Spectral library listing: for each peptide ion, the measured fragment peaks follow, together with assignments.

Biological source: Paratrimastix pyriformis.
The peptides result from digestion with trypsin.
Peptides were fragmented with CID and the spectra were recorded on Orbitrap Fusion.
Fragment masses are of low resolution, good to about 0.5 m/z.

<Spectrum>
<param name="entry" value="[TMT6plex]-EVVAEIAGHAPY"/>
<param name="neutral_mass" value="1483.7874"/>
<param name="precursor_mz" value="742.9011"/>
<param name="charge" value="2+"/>
<mz_array>279.3 350.3 376.3 417.0 554.3 557.4 568.3 569.4 589.9 594.9 603.8 604.9 615.3 652.4 710.9 733.9 757.4 772.9 826.3 828.9 859.3 863.7 870.6 941.7 998.8 1036.2 1036.9 1107.8 1135.9 1206.8</mz_array>
<intensity_array>35 19 14 10 180 13 498 16 66 28 1000 63 11 18 21 67 33 18 13 12 14 15 44 59 141 17 11 11 40 66</intensity_array>
<assignment>"y_2" "y_3" "" "" "" "" "b_9²⁺" "" "" "b_10-H2O²⁺" "b_10²⁺" "" "" "" "" "precursor-H2O²⁺" "b_5" "" "" "" "" "" "b_6" "b_7" "b_8" "" "" "" "b_9" "b_10"</assignment>
</Spectrum>
Match confidence: very high

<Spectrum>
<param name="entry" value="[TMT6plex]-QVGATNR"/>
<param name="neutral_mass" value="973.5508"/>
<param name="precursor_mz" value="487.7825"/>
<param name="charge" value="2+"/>
<mz_array>175.1 230.2 259.4 287.2 356.3 357.1 358.5 373.6 400.9 409.3 429.5 435.6 437.1 441.2 448.5 449.3 452.1 452.9 455.8 456.5 457.3 458.6 459.2 460.4 461.5 464.6 465.7 466.8 468.4 469.2 469.9 471.0 472.2 473.1 476.7 478.8 479.6 482.0 513.7 514.3 518.2 573.2 582.6 585.3 586.2 592.3 593.1 602.5 617.4 631.1 636.0 637.2 685.9 699.4 708.9 745.3 756.5 799.4 800.3 816.3 817.5 818.4 819.3 820.3</mz_array>
<intensity_array>110 165 75 93 64 52 182 82 94 76 79 54 62 73 74 87 227 105 83 126 291 66 138 143 213 96 285 489 62 114 357 96 68 1000 67 581 104 477 73 151 188 101 52 290 102 109 59 67 94 61 57 129 59 357 438 172 64 60 140 285 316 170 231 179</intensity_array>
<assignment>"y_1" "" "" "" "" "" "" "" "" "" "" "" "" "" "" "" "" "" "" "" "b_2" "" "" "" "" "" "" "" "" "" "" "" "" "" "" "precursor-H2O²⁺" "" "" "" "b_3" "y_5" "" "" "b_4" "b_4+i" "" "" "" "y_6" "" "" "" "" "" "" "" "" "" "" "" "" "" "" ""</assignment>
</Spectrum>
Match confidence: very high

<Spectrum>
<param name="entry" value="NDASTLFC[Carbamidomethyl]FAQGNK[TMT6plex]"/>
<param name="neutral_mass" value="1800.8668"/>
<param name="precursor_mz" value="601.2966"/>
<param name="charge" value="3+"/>
<mz_array>230.2 301.2 308.2 329.4 338.2 365.2 373.7 376.3 379.2 388.2 438.7 447.3 455.2 471.2 483.1 489.2 490.4 507.2 518.6 519.7 526.2 527.3 528.8 530.3 546.2 547.3 548.3 549.0 555.4 564.2 566.3 567.2 569.6 574.1 583.2 584.2 585.3 589.4 592.3 628.4 648.3 654.2 657.1 658.3 675.5 699.2 707.9 711.2 713.3 714.2 731.3 732.3 742.7 746.3 749.3 750.4 751.4 778.0 787.0 825.4 893.5 909.5 1056.5 1127.6</mz_array>
<intensity_array>94 106 51 153 147 44 122 196 38 66 45 277 66 62 33 49 240 94 171 36 51 1000 121 81 45 762 51 97 50 251 141 52 34 52 93 252 61 267 252 92 52 118 325 67 267 69 183 30 67 56 92 112 72 103 287 33 247 66 151 32 93 121 97 85</intensity_array>
<assignment>"b_2" "b_3" "" "" "y_4²⁺" "" "y_5²⁺" "y_1" "" "b_4" "" "y_6²⁺" "b_8²⁺" "b_5-H2O" "" "b_5" "y_2" "" "" "" "" "y_7²⁺" "b_9²⁺" "y_3-NH3" "" "y_3" "y_3+i" "" "b_10-H2O²⁺" "b_10²⁺" "" "" "" "" "" "" "" "" "" "b_11²⁺" "" "" "b_12²⁺" "" "y_4" "" "y_10²⁺" "" "" "" "b_7-H2O" "" "" "y_5" "b_7" "b_7+i" "y_11²⁺" "y_12-H2O²⁺" "y_12²⁺" "" "y_6" "b_8" "b_9" "b_10"</assignment>
</Spectrum>
Match confidence: very high

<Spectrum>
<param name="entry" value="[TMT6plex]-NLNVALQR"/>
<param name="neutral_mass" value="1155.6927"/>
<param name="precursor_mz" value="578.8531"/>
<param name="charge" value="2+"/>
<mz_array>175.2 230.2 268.2 269.1 286.2 303.2 316.2 335.8 341.8 344.2 355.7 371.2 382.2 385.3 399.2 405.2 416.2 429.3 454.8 456.3 457.4 487.3 502.2 511.2 514.4 543.1 545.5 546.7 556.7 557.7 558.5 561.1 567.3 570.1 571.3 573.1 585.3 586.4 640.3 642.3 643.4 670.4 675.8 683.3 700.4 710.2 713.5 714.4 736.9 741.5 813.5 827.5 854.6 871.5 926.5 927.6 982.6 984.6 998.6 999.6 1000.7 1001.6 1002.7 1025.6</mz_array>
<intensity_array>127 143 54 55 143 43 52 71 113 232 366 87 78 49 81 340 53 74 346 92 138 103 42 198 85 50 75 61 45 128 48 75 212 1000 317 141 60 76 130 43 153 307 62 50 229 57 42 178 43 639 228 211 504 61 247 204 395 46 139 252 89 384 252 60</intensity_array>
<assignment>"y_1" "" "" "" "y_2-NH3" "y_2" "a_1" "" "" "b_1" "" "" "" "" "y_3-NH3" "" "y_3" "a_2" "" "" "b_2" "y_4" "" "" "" "" "" "" "" "" "" "" "" "precursor-H2O²⁺" "" "" "" "y_5" "" "" "" "b_4" "" "y_6-NH3" "y_6" "" "a_5" "" "" "b_5" "y_7" "" "b_6" "" "" "" "b_7" "" "" "" "" "" "" ""</assignment>
</Spectrum>
Match confidence: very high